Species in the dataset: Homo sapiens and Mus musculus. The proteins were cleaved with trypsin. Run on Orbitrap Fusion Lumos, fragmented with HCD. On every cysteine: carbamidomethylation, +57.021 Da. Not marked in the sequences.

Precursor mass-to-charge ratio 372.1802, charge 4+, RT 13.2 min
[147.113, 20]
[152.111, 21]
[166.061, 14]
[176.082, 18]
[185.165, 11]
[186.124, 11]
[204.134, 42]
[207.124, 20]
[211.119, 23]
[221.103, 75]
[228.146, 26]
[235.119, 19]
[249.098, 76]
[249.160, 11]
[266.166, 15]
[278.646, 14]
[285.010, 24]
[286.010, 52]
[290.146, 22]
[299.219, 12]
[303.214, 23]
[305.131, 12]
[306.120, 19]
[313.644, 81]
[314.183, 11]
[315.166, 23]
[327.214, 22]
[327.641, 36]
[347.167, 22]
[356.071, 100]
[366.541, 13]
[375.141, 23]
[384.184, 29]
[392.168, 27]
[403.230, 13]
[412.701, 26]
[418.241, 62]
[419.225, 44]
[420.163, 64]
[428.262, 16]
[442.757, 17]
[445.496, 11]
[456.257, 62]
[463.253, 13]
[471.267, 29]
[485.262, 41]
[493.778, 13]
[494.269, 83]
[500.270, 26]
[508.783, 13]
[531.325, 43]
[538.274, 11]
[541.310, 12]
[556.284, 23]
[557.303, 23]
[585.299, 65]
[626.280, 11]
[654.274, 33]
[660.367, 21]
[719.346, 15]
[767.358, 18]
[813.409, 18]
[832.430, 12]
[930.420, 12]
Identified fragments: 147.113: y1 | 204.134: y2 | 419.225: y4 | 556.284: y5 | 278.646: y5++ | 719.346: y6 | 832.430: y7 | 249.098: b2 | 306.120: b3 | 420.163: b4 | 654.274: b6 | 327.641: b6++ | 767.358: b7 | 384.184: b7++ | 930.420: b8 | 186.124: y2-H2O | 314.183: y3-H2O | 315.166: y3-NH3 | 538.274: y5-H2O | 221.103: a2 | 392.168: a4 | 626.280: a6
Possible sequences: {"[Gln->pyro-Glu]-QHGNPHLYHSQGK": 0.99}
Modified residues: cyclisation to pyroglutamate on the N-terminus
Chemical formula: C65H92N22O19
Precursor error: +0.5 ppm
Share of listed intensity explained: 35%
Bonds covered: 9 of 12
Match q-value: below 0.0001
Organism: Homo sapiens
Precursor neutral mass: 1484.692 Da